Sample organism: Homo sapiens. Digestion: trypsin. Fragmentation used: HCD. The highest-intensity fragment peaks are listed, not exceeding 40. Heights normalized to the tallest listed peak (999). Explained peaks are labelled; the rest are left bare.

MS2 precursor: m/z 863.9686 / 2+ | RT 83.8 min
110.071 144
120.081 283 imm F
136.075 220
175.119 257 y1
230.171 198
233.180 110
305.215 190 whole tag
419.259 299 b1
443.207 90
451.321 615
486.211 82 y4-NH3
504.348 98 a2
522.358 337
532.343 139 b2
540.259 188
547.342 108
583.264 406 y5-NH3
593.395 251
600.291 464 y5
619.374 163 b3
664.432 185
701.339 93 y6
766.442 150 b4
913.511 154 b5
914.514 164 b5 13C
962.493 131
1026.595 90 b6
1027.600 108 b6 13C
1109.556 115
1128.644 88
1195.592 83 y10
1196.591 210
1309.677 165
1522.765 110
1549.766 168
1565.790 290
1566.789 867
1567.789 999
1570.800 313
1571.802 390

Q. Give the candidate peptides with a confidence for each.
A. [TMTpro]-NLSFFLTPPC[Carbamidomethyl]AR 99%